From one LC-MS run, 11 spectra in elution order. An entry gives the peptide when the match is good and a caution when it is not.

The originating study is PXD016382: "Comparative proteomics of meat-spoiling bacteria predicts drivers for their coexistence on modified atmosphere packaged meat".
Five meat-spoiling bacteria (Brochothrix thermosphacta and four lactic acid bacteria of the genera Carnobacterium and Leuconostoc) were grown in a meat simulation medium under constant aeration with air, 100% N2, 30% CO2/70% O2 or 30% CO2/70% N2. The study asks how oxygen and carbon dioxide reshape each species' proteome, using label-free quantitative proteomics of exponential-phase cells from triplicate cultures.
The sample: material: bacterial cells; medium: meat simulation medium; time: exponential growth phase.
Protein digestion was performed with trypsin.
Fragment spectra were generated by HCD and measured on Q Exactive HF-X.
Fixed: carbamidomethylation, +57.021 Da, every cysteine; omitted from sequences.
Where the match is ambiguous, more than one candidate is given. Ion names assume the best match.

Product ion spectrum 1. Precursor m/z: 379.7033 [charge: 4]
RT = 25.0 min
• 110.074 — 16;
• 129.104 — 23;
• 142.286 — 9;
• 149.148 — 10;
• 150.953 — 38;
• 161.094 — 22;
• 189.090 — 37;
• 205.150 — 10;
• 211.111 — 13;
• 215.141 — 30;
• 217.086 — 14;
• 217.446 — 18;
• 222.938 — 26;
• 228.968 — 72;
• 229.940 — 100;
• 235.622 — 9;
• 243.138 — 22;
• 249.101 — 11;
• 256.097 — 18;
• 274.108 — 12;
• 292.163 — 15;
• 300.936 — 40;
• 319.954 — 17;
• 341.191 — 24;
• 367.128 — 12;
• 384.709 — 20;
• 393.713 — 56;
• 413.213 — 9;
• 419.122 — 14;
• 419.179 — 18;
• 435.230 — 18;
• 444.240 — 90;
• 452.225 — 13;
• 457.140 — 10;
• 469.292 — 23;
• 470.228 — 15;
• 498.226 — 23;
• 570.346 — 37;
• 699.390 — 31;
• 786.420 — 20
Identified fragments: 110.074 is immonium H, 129.104 is y1-H2O, 161.094 is internal-TS-CO, 189.090 is internal-TS, 215.141 is a2, 217.086 is internal-SE, 243.138 is b2, 256.097 is internal-N[+0.9840]GT-H2O, 274.108 is internal-N[+0.9840]GT, 341.191 is y6-H2O++, 384.709 is y7-H2O++, 393.713 is y7++, 435.230 is y8-H2O++, 444.240 is y8++, 469.292 is y4, 498.226 is b5-H2O, 570.346 is y5, 699.390 is y6, 786.420 is y7
Ranking:
1. IEN[+0.9840]GTITSETGHKK (good, 90%)
Formula: C63H106N18O25
Bonds covered: 6 of 13
Neutral mass: 1514.784 Da

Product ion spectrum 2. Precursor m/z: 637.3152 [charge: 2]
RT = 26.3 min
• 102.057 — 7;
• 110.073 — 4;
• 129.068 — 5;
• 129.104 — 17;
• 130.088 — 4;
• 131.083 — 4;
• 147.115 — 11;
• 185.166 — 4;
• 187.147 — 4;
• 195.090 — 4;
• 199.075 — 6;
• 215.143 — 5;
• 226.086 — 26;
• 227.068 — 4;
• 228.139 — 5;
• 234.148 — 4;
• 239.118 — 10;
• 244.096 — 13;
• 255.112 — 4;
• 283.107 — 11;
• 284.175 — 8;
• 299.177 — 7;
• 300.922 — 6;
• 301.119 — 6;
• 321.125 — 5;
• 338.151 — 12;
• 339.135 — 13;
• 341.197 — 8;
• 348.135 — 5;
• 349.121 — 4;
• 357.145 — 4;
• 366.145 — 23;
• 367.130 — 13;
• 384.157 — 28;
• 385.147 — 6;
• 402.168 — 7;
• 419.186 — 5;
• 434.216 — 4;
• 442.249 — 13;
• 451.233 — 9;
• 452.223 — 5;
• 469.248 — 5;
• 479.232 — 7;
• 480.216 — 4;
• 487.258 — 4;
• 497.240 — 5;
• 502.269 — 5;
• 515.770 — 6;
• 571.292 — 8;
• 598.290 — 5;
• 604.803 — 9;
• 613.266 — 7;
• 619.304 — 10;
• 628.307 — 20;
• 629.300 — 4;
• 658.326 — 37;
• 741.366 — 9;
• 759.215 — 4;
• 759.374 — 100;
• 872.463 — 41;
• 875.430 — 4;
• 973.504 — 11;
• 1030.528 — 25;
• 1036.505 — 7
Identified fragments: 102.057 is a1, 110.073 is immonium H, 129.104 is y1-H2O, 130.088 is y1-NH3, 147.115 is y1, 187.147 is internal-TI-CO, 195.090 is internal-GH, 215.143 is internal-TI, 226.086 is b2-H2O, 227.068 is b2-NH3, 244.096 is b2, 283.107 is b3-H2O, 284.175 is y2, 301.119 is b3, 341.197 is y3, 384.157 is b4-H2O, 402.168 is b4, 419.186 is internal-TSET, 442.249 is y4, 487.258 is y9++, 497.240 is b5-H2O, 515.770 is y10++, 571.292 is y5, 598.290 is b6-H2O, 628.307 is parent-H2O++, 658.326 is y6, 741.366 is y7-H2O, 759.374 is y7, 872.463 is y8, 973.504 is y9, 1030.528 is y10
Ranking:
1. ENGTITSETGHK (firm, 99%)
Formula: C51H84N16O22
Bonds covered: 10 of 11
Neutral mass: 1272.616 Da

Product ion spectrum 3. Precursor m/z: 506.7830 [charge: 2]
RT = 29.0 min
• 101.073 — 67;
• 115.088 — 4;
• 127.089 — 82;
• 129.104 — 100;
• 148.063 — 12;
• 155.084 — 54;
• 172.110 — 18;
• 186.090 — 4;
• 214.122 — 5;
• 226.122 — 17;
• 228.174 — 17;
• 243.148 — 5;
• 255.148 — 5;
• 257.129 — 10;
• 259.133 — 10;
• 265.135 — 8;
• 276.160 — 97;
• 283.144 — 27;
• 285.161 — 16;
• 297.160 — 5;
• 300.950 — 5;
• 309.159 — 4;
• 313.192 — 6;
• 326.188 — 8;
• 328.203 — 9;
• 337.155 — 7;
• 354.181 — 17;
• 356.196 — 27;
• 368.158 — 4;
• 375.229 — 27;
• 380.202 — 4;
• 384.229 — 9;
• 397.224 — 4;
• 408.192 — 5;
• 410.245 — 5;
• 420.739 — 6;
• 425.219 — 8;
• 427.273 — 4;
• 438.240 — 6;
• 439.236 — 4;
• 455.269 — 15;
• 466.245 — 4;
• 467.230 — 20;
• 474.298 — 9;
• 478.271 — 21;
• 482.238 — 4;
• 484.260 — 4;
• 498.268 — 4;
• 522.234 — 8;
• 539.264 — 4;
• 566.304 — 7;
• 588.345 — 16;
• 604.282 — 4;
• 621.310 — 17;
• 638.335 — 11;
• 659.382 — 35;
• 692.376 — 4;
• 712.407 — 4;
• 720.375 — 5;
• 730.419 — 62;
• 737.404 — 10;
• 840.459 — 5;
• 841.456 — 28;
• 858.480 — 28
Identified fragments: nothing assigned
Ranking: not identified
Neutral mass: 1011.551 Da

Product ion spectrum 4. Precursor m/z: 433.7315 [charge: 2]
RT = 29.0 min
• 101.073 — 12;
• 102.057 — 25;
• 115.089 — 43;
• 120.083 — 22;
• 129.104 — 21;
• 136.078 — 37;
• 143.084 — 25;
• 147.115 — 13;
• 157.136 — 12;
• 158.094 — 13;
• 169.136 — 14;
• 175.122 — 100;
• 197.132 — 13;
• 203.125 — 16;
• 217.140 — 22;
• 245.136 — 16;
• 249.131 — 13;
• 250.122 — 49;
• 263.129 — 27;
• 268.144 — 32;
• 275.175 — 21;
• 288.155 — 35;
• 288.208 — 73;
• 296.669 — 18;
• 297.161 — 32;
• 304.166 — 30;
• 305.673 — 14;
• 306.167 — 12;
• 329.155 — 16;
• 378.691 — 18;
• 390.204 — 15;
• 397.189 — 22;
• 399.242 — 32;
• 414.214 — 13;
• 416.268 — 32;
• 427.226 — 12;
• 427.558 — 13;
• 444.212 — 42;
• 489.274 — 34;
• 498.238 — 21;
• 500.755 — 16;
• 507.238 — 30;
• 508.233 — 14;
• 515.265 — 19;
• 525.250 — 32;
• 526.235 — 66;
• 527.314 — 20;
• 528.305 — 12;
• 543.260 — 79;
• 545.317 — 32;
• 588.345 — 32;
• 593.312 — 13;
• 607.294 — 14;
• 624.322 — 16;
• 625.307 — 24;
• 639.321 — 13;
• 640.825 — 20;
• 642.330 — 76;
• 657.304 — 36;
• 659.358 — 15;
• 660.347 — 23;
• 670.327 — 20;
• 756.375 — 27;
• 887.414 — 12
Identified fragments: 129.104 is y1-H2O, 136.078 is immonium Y, 147.115 is y1, 250.122 is a2, 275.175 is y3, 390.204 is y4, 489.274 is y5, 588.345 is y6
Ranking:
1. NYVVDGAK isolated at M+1 (good, 85%)
2. other (speculative, 15%)
Formula: C38H60N10O13
Bonds covered: 5 of 7
Neutral mass: 865.448 Da (M+1 peak)

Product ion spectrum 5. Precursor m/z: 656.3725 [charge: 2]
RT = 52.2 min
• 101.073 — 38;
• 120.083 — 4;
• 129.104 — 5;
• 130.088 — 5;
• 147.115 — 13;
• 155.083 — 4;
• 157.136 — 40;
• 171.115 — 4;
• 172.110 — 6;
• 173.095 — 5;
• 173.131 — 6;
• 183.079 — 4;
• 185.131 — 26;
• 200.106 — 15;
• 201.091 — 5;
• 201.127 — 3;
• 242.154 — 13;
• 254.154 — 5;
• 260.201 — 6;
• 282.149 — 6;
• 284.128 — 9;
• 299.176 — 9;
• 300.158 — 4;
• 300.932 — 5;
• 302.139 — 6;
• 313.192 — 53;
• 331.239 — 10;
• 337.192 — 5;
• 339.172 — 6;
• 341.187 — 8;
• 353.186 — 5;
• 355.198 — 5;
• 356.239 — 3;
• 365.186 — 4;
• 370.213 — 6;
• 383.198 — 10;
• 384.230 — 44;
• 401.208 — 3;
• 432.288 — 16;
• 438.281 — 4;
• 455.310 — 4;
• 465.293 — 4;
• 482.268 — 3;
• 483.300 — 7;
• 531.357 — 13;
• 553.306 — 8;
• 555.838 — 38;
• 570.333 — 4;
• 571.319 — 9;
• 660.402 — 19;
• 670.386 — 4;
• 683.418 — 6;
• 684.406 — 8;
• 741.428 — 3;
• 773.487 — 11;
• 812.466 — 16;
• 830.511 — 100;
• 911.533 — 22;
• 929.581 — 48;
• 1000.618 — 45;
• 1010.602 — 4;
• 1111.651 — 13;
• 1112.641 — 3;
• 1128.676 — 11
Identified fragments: 129.104 is y1-H2O, 130.088 is y1-NH3, 147.115 is y1, 173.095 is a2, 183.079 is b2-H2O, 201.091 is b2, 284.128 is b3-H2O, 302.139 is b3, 383.198 is b4-H2O, 401.208 is b4, 438.281 is y4-H2O, 482.268 is b5-H2O, 553.306 is y5-NH3, 570.333 is y5, 683.418 is y6, 812.466 is y7, 911.533 is y8, 1010.602 is y9, 1111.651 is y10
Ranking:
1. EATVVELND[-18.0106]LVK (good, 85%)
2. other (speculative, 15%)
Formula: C58H98N14O20
Bonds covered: 7 of 11
Neutral mass: 1310.730 Da

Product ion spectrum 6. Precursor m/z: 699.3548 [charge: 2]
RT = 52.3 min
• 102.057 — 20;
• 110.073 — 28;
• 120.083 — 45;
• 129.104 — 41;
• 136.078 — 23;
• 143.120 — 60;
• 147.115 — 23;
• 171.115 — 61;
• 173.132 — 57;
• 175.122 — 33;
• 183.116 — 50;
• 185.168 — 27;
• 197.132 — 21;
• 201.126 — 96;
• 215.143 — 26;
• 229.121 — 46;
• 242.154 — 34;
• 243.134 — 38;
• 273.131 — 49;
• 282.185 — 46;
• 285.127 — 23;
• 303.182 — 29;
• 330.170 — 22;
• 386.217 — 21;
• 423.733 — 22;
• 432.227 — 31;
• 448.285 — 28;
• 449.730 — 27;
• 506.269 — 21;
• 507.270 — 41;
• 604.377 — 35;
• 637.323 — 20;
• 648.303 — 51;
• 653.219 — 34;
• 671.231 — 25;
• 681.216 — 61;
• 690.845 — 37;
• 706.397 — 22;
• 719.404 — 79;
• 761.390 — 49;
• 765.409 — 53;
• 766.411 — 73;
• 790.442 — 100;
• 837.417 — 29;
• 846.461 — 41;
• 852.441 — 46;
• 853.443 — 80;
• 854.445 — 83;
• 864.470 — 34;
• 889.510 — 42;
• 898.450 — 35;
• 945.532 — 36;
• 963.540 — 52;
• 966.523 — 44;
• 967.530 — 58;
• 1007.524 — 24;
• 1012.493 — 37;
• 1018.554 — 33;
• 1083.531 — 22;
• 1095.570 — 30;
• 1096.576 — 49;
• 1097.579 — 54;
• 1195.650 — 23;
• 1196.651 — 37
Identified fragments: 102.057 is immonium E, 110.073 is immonium H, 175.122 is y1, 273.131 is b2, 303.182 is y2, 386.217 is b3, 432.227 is y3, 449.730 is y7++, 637.323 is b5, 648.303 is y5, 690.845 is parent-NH3++, 761.390 is y6, 898.450 is y7, 1012.493 is y8
Ranking:
1. [+27.9949]-MILNHLTDEQR (fair, 70%)
2. other (speculative, 30%)
Neutral mass: 1396.695 Da

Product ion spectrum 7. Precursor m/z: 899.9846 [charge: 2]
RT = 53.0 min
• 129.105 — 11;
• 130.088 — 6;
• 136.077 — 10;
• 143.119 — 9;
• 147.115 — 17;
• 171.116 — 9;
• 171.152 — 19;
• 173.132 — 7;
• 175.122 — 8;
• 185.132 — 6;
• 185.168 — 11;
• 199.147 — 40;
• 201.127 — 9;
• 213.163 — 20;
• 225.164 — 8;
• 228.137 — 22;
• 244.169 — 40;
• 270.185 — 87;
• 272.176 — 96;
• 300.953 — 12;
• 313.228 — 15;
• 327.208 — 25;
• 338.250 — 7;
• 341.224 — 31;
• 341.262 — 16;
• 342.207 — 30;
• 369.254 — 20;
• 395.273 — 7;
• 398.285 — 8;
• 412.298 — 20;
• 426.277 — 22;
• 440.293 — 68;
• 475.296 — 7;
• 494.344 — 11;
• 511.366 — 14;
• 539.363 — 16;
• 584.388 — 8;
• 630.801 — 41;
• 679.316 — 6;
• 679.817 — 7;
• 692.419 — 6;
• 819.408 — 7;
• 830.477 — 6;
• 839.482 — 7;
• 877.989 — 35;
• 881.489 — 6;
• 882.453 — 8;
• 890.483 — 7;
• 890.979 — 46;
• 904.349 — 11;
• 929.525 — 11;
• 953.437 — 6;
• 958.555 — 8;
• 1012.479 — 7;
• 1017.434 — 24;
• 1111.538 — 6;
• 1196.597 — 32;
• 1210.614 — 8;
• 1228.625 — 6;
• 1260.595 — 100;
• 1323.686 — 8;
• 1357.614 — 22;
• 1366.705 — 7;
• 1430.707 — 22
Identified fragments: 129.105 is y1-H2O, 130.088 is y1-NH3, 147.115 is y1, 171.152 is a2, 199.147 is b2, 228.137 is internal-AVG, 244.169 is y2, 270.185 is b3, 327.208 is internal-VAVG, 341.224 is internal-LNI, 341.262 is a4, 369.254 is b4, 398.285 is a5, 426.277 is b5, 511.366 is a6, 539.363 is b6, 584.388 is y5, 630.801 is y11++, 890.979 is parent-H2O++, 1196.597 is y11-CH4SO, 1260.595 is y11, 1366.705 is y13-CH4SO, 1430.707 is y13
Ranking:
1. VVAVGLPSDS[+27.9949]M[+15.9949]DLNIPK (tentative, 45%)
2. VVAVGLPS[+27.9949]DSM[+15.9949]DLNIPK (tentative, 45%)
3. other (speculative, 10%)
Neutral mass: 1797.955 Da

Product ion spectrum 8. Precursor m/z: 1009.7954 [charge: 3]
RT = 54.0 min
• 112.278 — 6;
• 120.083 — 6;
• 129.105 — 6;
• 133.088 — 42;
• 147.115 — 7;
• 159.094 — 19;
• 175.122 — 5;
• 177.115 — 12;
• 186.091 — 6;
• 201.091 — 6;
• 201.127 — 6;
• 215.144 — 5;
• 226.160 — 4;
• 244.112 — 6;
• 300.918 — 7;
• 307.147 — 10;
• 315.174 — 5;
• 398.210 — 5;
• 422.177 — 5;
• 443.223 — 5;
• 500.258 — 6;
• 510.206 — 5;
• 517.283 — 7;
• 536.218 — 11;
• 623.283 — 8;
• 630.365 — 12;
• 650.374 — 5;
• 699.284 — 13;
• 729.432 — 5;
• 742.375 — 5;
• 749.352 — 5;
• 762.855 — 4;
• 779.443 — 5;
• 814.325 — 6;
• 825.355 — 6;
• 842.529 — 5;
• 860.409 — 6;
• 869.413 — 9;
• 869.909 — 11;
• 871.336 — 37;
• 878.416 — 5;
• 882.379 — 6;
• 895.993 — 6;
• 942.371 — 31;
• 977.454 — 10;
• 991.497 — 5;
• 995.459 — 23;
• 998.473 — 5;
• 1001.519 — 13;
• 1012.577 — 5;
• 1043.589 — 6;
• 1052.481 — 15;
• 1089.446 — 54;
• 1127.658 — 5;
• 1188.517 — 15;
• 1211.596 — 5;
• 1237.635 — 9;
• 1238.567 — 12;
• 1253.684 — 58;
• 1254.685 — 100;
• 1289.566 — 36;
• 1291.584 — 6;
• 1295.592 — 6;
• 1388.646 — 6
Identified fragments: 120.083 is immonium F, 129.105 is y1-H2O, 147.115 is y1, 159.094 is immonium W, 307.147 is y2, 315.174 is internal-TNV, 422.177 is y3, 510.206 is b5, 536.218 is y4, 623.283 is b6, 699.284 is y5, 762.855 is b15++, 814.325 is y6, 825.355 is b8, 860.409 is b17-H2O++, 869.413 is b17++, 869.909 is b17++ 13C, 871.336 is y7, 882.379 is b9, 942.371 is y8, 977.454 is b10-H2O, 995.459 is b10, 1052.481 is b11, 1089.446 is y9, 1188.517 is y10, 1238.567 is b12, 1289.566 is y11, 1295.592 is b13, 1388.646 is y12
Ranking:
1. GEAHDLSDGIGWGQTNVTVFAGDYNDCK isolated at M+1 (firm, 98%)
Formula: C129H188N36O47S
Bonds covered: 21 of 27
Neutral mass: 3026.364 Da (M+1 peak)

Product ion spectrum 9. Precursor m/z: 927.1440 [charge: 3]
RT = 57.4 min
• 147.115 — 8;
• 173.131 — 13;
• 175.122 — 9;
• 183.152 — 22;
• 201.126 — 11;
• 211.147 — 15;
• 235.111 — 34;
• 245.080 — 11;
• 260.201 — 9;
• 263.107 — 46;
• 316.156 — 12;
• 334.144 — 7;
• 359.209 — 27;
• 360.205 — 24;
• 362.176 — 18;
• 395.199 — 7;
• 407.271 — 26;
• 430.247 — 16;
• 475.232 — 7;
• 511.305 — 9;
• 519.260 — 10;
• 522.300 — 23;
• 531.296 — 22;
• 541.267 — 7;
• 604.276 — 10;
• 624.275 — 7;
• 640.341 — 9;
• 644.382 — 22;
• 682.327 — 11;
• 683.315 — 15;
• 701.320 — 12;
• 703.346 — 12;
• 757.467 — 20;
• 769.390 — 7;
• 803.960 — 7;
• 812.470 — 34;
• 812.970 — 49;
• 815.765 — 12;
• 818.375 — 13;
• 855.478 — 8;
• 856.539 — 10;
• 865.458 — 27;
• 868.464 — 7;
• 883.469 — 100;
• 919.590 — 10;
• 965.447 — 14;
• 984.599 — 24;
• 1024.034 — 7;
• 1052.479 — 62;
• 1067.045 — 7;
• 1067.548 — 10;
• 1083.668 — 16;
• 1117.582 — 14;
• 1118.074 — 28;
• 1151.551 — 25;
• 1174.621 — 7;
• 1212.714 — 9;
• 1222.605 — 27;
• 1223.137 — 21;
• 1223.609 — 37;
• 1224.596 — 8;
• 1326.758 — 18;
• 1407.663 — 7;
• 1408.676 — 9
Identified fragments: 147.115 is y1, 235.111 is a2, 260.201 is y2, 263.107 is b2, 334.144 is b3, 511.305 is y4, 919.590 is y8, 1067.045 is y18++, 1067.548 is y18++ 13C, 1117.582 is y19++, 1118.074 is y19++ 13C
Ranking:
1. DFAPLTSGGFIHYCEYPVLVHNLK isolated at M+2 (good, 85%)
2. other (speculative, 15%)
Formula: C130H189N31O35S
Bonds covered: 8 of 23
Neutral mass: 2778.410 Da (M+2 peak)

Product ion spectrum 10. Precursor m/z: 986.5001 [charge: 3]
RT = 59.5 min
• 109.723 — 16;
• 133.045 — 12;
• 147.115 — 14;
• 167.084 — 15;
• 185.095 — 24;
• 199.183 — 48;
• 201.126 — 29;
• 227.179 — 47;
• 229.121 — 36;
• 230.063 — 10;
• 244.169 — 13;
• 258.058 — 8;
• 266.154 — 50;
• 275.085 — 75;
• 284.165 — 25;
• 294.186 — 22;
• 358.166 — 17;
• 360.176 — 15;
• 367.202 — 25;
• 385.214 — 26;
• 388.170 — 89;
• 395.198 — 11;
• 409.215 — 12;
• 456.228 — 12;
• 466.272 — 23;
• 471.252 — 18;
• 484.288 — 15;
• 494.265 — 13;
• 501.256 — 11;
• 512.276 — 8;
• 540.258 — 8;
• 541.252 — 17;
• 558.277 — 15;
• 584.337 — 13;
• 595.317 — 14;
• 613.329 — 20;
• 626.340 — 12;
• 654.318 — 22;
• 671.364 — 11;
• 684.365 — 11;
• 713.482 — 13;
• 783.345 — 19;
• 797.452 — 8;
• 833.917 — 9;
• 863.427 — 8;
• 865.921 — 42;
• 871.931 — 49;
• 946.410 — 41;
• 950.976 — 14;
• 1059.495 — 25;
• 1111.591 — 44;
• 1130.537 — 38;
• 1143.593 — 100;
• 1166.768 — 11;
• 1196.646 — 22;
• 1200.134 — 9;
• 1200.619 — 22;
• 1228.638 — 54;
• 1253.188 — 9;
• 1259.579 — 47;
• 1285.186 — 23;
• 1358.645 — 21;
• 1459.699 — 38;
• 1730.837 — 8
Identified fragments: 147.115 is y1, 199.183 is a2, 227.179 is b2, 584.337 is b5, 833.917 is y15-CH4SO++, 865.921 is y15++, 950.976 is y17++, 1130.537 is y20++, 1730.837 is y15
Ranking:
1. LIIDELNNMGIPVTNHM[+15.9949]SMLDDEVVK isolated at M+1 (tentative, 45%)
2. LIIDELNNMGIPVTNHMSM[+15.9949]LDDEVVK isolated at M+1 (tentative, 45%)
3. other (speculative, 10%)
Neutral mass: 2956.478 Da (M+1 peak)

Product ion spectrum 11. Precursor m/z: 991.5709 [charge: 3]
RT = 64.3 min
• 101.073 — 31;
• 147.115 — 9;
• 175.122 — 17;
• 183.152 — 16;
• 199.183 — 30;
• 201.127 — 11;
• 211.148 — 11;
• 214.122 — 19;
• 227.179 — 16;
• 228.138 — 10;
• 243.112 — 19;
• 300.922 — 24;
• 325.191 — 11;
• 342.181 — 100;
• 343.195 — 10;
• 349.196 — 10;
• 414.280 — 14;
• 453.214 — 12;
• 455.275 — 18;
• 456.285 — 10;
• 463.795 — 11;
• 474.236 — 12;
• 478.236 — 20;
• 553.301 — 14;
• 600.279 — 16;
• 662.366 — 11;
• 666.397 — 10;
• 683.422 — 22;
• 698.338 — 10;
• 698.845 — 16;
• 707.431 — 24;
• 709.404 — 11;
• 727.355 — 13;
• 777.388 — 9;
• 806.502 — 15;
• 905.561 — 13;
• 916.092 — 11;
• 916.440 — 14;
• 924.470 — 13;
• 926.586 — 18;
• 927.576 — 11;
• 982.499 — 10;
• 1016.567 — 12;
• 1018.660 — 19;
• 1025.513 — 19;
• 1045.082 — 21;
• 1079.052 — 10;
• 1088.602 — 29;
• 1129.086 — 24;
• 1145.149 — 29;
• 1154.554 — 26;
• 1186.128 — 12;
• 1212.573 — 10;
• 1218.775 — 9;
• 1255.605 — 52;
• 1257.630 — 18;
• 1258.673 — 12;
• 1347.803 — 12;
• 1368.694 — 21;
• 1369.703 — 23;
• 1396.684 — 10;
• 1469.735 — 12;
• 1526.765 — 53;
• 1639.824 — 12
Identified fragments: 147.115 is y1, 325.191 is b4-H2O, 343.195 is b4, 414.280 is y4, 456.285 is b5, 553.301 is b6-NH3, 666.397 is b7-NH3, 683.422 is b7, 707.431 is y7, 806.502 is y8, 905.561 is y9, 1016.567 is y20++, 1018.660 is y10, 1045.082 is y21++, 1088.602 is y22++, 1145.149 is y23++, 1218.775 is y12, 1258.673 is y25++, 1347.803 is y13
Ranking:
1. VGSVINIISGPSNSADIESILVVGVHGPLK isolated at M+1 (good, 90%)
Formula: C132H223N35O42
Bonds covered: 14 of 29
Neutral mass: 2971.691 Da (M+1 peak)